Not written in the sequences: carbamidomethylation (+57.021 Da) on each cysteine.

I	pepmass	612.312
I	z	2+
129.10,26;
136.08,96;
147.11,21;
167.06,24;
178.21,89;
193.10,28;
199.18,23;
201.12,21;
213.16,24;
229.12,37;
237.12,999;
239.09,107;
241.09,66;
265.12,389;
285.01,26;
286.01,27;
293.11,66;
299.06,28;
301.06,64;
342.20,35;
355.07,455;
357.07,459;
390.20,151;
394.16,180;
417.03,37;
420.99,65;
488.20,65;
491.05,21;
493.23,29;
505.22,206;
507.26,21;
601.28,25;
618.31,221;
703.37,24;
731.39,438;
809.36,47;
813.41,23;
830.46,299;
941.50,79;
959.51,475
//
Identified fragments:
m/z 147.11: y1
m/z 390.20: y3
m/z 505.22: y4
m/z 618.31: y5
m/z 731.39: y6
m/z 830.46: y7
m/z 959.51: y8
m/z 265.12: b2
m/z 394.16: b3
m/z 493.23: b4
m/z 129.10: y1-H2O
m/z 488.20: y4-NH3
m/z 601.28: y5-NH3
m/z 941.50: y8-H2O
m/z 237.12: a2
m/z 201.12: int EV-CO
m/z 213.16: int VL
m/z 229.12: int EV
m/z 293.11: int YE
m/z 342.20: int EVL
m/z 136.08: Y immonium
Likeliest peptide: TYEVLIDNEK (99%)
PTMs: none | Backbone bonds with an ion: 7 of 9 | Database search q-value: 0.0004 | Observed mass: 1222.609 Da | Termini: one end was not made by the enzyme | Order taken from the database: T1-Y2, N8-E9

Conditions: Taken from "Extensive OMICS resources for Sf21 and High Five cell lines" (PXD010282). The study's record names Spodoptera frugiperda and Trichoplusia ni. Conditions of this sample: strain: High Five; material: cells; extract: tryptic peptides, high pH reversed-phase prefractionated; method: MaxQuant Andromeda peak list, HCD FTMS. Proteolysis: trypsin. Fragment m/z values are singly charged equivalents where a charge could be assigned, and as recorded otherwise.